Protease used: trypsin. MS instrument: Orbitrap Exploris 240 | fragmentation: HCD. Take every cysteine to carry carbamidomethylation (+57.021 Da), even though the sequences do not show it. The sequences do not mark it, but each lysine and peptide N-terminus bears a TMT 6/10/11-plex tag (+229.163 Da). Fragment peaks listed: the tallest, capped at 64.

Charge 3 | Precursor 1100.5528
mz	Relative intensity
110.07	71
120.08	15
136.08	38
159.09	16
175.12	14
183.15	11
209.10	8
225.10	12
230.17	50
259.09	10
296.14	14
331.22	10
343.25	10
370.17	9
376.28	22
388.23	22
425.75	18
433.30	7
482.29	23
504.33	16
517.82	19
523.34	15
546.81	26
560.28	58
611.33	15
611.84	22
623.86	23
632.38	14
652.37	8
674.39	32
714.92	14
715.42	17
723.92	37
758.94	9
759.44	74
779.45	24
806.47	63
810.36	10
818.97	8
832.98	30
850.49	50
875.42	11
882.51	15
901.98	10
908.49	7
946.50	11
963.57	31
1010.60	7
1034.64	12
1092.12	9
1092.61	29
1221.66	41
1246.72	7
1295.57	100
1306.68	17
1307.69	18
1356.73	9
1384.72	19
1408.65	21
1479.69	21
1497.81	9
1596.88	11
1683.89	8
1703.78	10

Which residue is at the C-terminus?
Arginine, R.

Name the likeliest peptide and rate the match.
TTISFALEEYLVSHAIPCYSLDGDNVR
Probability correct: 99%
Alternatives: none in contention

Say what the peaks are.
immonium H	110.07
immonium F	120.08
immonium Y	136.08
y1+	175.12
int(HA)	209.10
int(SH)	225.10
whole tag	230.17
int(EE)	259.09
int(SHA)	296.14
b1+	331.22
y3+	388.23
y5+	560.28
b4+	632.38
b5+	779.45
b6+	850.49
y8+	875.42
b14-H2O++	901.98
b15++	946.50
b7+	963.57
b8+	1092.61
b9+	1221.66
y11+	1295.57
a10+	1356.73
b10+	1384.72
y12+	1408.65
y13+	1479.69
b11+	1497.81
b12+	1596.88
b13+	1683.89
y15+	1703.78

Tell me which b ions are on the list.
b1, b4, b5, b6, b7, b8, b9, b10, b11, b12, b13 and b15.

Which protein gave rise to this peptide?
Bifunctional 3'-phosphoadenosine 5'-phosphosulfate synthase 2 (Papss2, O88428), residues 57 to 83 (shared; other genes: 1).

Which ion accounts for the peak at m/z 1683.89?
m/z 1683.89 represents b13+, namely the first 13 residues (TTISFALEEYLVS), charge 1+.

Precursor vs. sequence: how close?
The mass error is -0.5 ppm, as the calculated m/z is 1100.5534.